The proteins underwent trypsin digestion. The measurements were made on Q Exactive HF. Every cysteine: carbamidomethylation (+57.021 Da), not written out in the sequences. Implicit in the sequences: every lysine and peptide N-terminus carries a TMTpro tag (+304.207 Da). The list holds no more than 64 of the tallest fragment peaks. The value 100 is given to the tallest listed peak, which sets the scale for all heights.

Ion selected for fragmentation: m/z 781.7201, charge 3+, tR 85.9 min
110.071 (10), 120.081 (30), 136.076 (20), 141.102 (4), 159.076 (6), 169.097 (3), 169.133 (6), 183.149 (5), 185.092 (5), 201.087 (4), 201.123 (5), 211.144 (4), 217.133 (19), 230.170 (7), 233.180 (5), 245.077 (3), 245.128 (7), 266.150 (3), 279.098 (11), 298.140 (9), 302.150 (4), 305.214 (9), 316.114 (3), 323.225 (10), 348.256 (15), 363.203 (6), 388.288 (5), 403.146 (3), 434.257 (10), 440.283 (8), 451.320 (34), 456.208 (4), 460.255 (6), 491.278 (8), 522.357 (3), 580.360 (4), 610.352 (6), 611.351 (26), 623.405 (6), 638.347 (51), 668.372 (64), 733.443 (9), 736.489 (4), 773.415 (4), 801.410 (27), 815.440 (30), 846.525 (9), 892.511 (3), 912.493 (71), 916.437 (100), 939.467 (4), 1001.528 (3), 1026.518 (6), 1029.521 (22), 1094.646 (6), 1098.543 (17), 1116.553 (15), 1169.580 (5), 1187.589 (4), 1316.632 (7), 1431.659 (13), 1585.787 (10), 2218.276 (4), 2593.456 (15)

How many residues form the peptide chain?
15 residues.

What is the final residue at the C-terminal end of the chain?
It is lysine (K).

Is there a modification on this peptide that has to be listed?
No modifications to list.

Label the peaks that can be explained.
y1 +K = 451.320, y2 +C = 611.351, y3 +G = 668.372, y4 +F = 815.440, y5 +P = 912.493, b1 +E = 434.257, b2 +G = 491.278, b3 +F = 638.347, b4 +Y = 801.410, b5 +D = 916.437, b6 +L = 1029.521, b7 +S = 1116.553, b8 +A = 1187.589, b9 +E = 1316.632, b10 +D = 1431.659, b7-H2O = 1098.543, b8-H2O = 1169.580, a3 = 610.352, a4 = 773.415, a6 = 1001.528, int. SA = 159.076, int. AE = 201.087, int. LS = 201.123, int. PF-CO = 217.133, int. ED = 245.077, int. PF = 245.128, int. YD = 279.098, int. PFG = 302.150, int. AED = 316.114, int. SAED = 403.146, immonium F = 120.081, immonium Y = 136.076, tag ion = 305.214

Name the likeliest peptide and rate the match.
EGFYDLSAEDPFGCK
Match probability: 0.99
Not ruled out: none close

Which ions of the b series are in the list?
b1, b2, b3, b4, b5, b6, b7, b8, b9 and b10.